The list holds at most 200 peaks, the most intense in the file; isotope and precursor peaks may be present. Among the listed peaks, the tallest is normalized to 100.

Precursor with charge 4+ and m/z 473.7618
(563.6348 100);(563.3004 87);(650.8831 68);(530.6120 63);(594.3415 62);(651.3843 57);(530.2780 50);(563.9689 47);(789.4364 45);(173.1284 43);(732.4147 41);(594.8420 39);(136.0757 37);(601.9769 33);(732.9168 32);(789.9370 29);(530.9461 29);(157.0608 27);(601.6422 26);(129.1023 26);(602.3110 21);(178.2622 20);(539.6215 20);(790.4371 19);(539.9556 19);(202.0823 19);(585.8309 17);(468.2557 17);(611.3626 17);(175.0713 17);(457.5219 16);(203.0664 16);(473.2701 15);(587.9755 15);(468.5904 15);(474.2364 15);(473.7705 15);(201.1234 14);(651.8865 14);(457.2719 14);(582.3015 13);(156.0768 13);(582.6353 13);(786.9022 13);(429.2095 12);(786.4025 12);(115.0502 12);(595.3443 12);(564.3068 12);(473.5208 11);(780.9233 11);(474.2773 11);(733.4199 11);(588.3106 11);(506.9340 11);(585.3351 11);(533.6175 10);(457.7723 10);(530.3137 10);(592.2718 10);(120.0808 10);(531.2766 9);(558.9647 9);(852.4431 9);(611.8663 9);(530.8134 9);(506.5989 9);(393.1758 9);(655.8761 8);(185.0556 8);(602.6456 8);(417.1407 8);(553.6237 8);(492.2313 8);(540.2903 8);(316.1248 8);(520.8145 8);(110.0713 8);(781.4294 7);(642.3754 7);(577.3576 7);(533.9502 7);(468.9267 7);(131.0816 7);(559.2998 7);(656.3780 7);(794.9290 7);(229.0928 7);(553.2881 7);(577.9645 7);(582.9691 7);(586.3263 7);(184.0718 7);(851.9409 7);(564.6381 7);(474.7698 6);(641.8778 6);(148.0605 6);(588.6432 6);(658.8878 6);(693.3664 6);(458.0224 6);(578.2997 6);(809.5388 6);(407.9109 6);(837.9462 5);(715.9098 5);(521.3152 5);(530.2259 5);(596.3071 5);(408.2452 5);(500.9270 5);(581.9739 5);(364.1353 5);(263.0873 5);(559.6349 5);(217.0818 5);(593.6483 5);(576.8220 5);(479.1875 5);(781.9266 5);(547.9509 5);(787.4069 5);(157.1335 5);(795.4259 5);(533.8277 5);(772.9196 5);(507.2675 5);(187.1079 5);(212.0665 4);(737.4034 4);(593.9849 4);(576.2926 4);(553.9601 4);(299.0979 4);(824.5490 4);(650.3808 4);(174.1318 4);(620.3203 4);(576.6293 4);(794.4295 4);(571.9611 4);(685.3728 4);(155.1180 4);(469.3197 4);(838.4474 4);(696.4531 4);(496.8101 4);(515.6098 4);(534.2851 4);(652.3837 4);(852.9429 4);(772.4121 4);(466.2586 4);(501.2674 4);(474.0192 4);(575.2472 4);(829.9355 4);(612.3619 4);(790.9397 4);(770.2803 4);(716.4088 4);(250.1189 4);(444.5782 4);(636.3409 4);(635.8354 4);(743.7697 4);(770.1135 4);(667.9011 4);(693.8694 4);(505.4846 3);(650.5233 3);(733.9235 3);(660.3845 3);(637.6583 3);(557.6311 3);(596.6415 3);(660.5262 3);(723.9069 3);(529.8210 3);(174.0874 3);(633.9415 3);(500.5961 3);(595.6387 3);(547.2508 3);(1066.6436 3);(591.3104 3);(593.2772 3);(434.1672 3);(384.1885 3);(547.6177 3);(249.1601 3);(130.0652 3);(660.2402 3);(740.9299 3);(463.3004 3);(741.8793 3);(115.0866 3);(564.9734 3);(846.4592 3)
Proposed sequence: LSNNYLQIRGIKKTDE - confident
Molecular formula: C82H138N24O27
Calculated mass: 1891.0163 Da
Mass error: +0.9 ppm
Bonds covered: 12 of 15
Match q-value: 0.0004
Species: Homo sapiens
Observed mass: 1891.018 Da
Explained peaks:
m/z 650.8831: y11(2+)
m/z 594.3415: y10(2+)
m/z 651.3843: y11(2+) 13C
m/z 789.4364: y13(2+)
m/z 173.1284: a2
m/z 732.4147: y12(2+)
m/z 594.8420: y10(2+) 13C
m/z 136.0757: imm. Y
m/z 732.9168: y12(2+) 13C
m/z 789.9370: y13(2+) 13C
m/z 790.4371: y13(2+) 13C2
m/z 585.8309: y10-NH3(2+)
m/z 473.2701: int(KKTD)
m/z 201.1234: b2
m/z 651.8865: y11(2+) 13C2
m/z 429.2095: b4
m/z 595.3443: y10(2+) 13C2
m/z 780.9233: y13-NH3(2+)
m/z 733.4199: y12(2+) 13C2
m/z 585.3351: y10-H2O(2+)
m/z 530.3137: y9(2+)
m/z 592.2718: b5
m/z 530.8134: y9(2+) 13C
m/z 492.2313: y4
m/z 316.1248: int(SNN)
m/z 781.4294: y13-NH3(2+) 13C
m/z 642.3754: y11-NH3(2+)
m/z 641.8778: y11-H2O(2+)
m/z 148.0605: y1
m/z 837.9462: y14-NH3(2+)
m/z 364.1353: y3
m/z 263.0873: y2
m/z 593.6483: y15(3+)
m/z 479.1875: int(SNNY)
m/z 781.9266: y13-NH3(2+) 13C2
m/z 593.9849: y15(3+) 13C
m/z 174.1318: a2 13C
m/z 620.3203: y5
m/z 838.4474: y14-NH3(2+) 13C
m/z 652.3837: y11(2+) 13C3
m/z 575.2472: b5-NH3
m/z 790.9397: y13(2+) 13C3
m/z 733.9235: y12(2+) 13C3
m/z 723.9069: y12-NH3(2+)
m/z 593.2772: b5 13C
m/z 846.4592: y14(2+)

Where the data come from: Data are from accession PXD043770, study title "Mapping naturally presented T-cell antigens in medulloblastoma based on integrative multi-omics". This one is from Homo sapiens. Tissue lysed in CHAPS buffer; HLA-I (W6/32) and HLA-II (Tü39/L243) immunoaffinity purification, TFA elution, ultrafiltration; some ZipTip C18 desalted, others direct injection; label-free DDA on Orbitrap Fusion Lumos. No protease was added before measurement. MS instrument: Orbitrap Fusion Lumos | fragmentation: HCD.